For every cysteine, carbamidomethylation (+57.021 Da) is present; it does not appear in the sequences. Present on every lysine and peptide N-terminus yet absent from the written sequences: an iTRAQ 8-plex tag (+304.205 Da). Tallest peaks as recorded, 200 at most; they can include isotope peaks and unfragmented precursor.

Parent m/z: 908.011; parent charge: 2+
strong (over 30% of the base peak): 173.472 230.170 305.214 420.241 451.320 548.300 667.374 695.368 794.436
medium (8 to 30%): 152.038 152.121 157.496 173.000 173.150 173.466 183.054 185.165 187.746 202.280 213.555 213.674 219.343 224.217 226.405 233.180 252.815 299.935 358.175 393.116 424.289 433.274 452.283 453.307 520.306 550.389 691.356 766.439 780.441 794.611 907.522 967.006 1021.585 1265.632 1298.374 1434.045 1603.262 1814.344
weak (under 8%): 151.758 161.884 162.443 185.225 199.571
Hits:
#1 DQFVLQDDVK - 99%
Mods: only the fixed ones
Formula: C67[13C]14H131N19[15N]2O25
Theoretical neutral mass: 1814.0035 Da
Bond coverage: 7 of 9
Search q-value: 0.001
Protein's organism: Saccharomyces cerevisiae
Observed mass: 1814.007 Da
Explained peaks: y1 (451.320), y2 (550.389), y4 (780.441), y6 (1021.585), b1 (420.241), b2 (548.300), b3 (695.368), b4 (794.436), b8 (1265.632), a2 (520.306), a3 (667.374), a4 (766.439), cleaved tag (305.214)

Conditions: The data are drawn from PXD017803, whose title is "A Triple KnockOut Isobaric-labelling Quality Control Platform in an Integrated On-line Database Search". Origin (species): Saccharomyces cerevisiae. The study presents a quality control platform for isobaric-tag (TMTpro) quantification built on a Triple Knock-Out yeast digest standard, in which knockout channels reveal ratio compression from ion interference. Labelled standard digests are acquired with different acquisition methods to compare interference and instrument performance. Digestion was done with trypsin. Method used for fragmentation: HCD.